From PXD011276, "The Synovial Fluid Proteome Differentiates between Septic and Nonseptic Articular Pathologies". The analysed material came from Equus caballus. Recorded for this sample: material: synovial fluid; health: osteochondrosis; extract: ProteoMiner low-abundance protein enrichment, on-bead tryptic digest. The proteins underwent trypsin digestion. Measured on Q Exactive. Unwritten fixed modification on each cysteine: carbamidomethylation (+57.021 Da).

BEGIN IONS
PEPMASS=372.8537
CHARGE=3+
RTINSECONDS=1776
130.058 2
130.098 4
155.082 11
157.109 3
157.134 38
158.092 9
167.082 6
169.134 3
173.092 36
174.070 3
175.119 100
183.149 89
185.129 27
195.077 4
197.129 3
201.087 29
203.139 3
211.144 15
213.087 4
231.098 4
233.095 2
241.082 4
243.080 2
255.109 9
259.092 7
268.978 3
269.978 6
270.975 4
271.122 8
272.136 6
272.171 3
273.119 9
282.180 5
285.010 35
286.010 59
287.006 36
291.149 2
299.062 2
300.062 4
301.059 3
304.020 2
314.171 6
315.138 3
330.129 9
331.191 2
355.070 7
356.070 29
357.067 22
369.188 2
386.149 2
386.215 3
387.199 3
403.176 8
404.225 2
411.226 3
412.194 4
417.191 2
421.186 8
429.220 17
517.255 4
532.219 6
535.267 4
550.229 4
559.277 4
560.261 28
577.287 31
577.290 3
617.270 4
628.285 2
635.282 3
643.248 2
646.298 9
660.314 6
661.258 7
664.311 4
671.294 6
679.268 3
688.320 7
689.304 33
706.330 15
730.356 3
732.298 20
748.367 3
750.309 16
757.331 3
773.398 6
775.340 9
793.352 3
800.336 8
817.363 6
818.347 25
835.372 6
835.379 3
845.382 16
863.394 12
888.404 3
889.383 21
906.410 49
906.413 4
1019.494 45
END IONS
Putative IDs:
1. PLAEEMRDR [99%]
Precursor error: -0.1 ppm | Intensity explained: 59% | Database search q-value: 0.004 | Protein match: Apolipoprotein A-I (APOA1, A0A9L0RR06) | Position in protein: 151-159 | Organism: Equus caballus | Peptide ends: one end was not made by the enzyme | Residues the ladder does not order: M6-D8
Peak identities:
| m/z | ion |
|---|---|
| 175.119 | y1 +R |
| 577.287 | y4 +MRD |
| 706.330 | y5 +E |
| 835.372 | y6 +E |
| 906.410 | y7 +A |
| 1019.494 | y8 +L |
| 211.144 | b2 +PL |
| 282.180 | b3 +A |
| 411.226 | b4 +E |
| 157.109 | y1-H2O |
| 158.092 | y1-NH3 |
| 272.136 | y2-H2O |
| 273.119 | y2-NH3 |
| 429.220 | y3-NH3 |
| 559.277 | y4-H2O |
| 560.261 | y4-NH3 |
| 688.320 | y5-H2O |
| 689.304 | y5-NH3 |
| 817.363 | y6-H2O |
| 818.347 | y6-NH3 |
| 888.404 | y7-H2O |
| 889.383 | y7-NH3 |
| 183.149 | a2 |
| 157.134 | internal-LA-CO |
| 173.092 | internal-AE-CO |
| 185.129 | internal-LA |
| 201.087 | internal-AE |
| 231.098 | internal-EE-CO |
| 241.082 | internal-EE-H2O |
| 259.092 | internal-EE |
| 314.171 | internal-LAE |
| 330.129 | internal-AEE |
| 403.176 | internal-MRD |
| 417.191 | internal-EMR |
| 532.219 | internal-EMRD |